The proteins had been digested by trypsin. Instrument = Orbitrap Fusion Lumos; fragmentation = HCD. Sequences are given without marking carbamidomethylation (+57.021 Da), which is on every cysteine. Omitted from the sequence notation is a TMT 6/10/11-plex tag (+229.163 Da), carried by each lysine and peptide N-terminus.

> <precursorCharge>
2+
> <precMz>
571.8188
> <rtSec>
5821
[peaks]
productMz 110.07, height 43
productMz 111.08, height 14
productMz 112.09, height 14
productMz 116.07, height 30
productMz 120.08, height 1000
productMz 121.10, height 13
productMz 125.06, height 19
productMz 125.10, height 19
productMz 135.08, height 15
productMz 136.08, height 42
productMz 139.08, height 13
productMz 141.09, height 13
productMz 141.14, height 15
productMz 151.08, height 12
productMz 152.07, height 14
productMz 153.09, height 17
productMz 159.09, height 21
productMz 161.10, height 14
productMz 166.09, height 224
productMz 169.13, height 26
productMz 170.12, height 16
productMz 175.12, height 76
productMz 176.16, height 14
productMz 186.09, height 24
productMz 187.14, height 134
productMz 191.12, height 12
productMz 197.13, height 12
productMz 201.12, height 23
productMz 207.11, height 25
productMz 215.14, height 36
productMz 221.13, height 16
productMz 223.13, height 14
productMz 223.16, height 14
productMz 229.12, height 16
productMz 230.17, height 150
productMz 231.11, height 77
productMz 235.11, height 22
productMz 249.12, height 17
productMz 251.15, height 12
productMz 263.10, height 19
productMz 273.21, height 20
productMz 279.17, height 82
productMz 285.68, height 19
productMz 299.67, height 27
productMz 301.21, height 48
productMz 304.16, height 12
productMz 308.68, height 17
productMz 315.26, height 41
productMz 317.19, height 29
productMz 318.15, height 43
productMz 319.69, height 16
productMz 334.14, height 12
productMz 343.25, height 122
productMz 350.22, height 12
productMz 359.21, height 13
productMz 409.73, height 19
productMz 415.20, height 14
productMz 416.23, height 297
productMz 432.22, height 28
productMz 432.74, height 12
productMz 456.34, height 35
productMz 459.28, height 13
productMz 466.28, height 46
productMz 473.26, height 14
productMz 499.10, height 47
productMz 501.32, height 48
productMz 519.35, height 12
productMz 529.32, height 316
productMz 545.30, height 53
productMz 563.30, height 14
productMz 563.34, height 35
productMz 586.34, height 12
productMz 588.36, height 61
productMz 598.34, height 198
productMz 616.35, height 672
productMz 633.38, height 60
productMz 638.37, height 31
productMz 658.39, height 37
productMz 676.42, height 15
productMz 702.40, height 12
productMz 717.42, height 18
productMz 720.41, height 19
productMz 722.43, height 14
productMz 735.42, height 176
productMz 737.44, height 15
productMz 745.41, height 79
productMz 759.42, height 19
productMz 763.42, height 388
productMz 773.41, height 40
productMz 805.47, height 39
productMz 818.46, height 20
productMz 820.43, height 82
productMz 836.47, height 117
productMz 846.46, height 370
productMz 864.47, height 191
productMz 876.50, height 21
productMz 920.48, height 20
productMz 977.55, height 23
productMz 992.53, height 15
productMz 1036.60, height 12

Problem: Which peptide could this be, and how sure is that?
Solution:
- ADLSFTLF: almost certain

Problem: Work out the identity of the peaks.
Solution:
F immonium	120.08
y1	166.09
internal TL-CO	187.14
internal TL-H2O	197.13
internal LS	201.12
internal SF-CO	207.11
internal TL	215.14
internal FT-CO	221.13
internal DL	229.12
intact tag	230.17
internal FT-H2O	231.11
internal SF	235.11
internal FT	249.12
a1	273.21
y2	279.17
b1	301.21
b2	416.23
a3	501.32
b3	529.32
precursor-NH3++	563.30
a4	588.36
b4-H2O	598.34
b4	616.35
a5	735.42
b5-H2O	745.41
b5	763.42
a6	836.47
b6-H2O	846.46
b6	864.47
b7	977.55